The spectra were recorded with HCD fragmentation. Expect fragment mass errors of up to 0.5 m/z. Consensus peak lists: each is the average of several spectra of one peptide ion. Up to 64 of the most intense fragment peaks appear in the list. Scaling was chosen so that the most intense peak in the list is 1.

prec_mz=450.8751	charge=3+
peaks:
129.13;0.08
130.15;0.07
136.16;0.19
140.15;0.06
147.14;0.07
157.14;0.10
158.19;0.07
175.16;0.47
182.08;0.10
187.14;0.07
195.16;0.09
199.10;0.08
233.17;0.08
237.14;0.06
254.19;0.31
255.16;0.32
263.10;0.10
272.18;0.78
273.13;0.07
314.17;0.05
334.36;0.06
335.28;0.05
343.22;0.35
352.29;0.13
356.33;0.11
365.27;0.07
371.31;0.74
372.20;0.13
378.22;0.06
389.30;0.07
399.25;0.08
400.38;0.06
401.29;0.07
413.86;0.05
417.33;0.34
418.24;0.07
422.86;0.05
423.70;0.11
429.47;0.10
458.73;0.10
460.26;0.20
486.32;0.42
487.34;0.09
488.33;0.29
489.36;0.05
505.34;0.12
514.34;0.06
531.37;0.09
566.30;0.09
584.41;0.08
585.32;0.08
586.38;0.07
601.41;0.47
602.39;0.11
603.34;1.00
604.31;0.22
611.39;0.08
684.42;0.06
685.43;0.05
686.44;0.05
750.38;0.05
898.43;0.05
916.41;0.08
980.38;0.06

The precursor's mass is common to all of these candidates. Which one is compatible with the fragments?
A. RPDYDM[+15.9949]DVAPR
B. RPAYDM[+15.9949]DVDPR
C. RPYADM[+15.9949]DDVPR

C, that is, RPYADM[+15.9949]DDVPR.

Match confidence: 99%
Assigned peaks: {"603.34": "b5", "272.18": "y2", "371.31": "y3", "601.41": "y5", "175.16": "y1", "486.32": "y4", "417.33": "b3", "255.16": "y2-NH3", "254.19": "b2", "488.33": "b4", "604.31": "b5 M+1", "136.16": "Y immonium", "372.20": "y3 M+1", "602.39": "y5 M+1", "458.73": "y8-H2O²⁺", "157.14": "y1-H2O", "531.37": "b9-H2O²⁺", "487.34": "y4 M+1", "916.41": "y8-H2O", "129.13": "a1", "399.25": "b3-H2O", "389.30": "a3", "418.24": "b3 M+1", "237.14": "b2-NH3", "980.38": "b8", "489.36": "b4 M+1", "750.38": "b6"}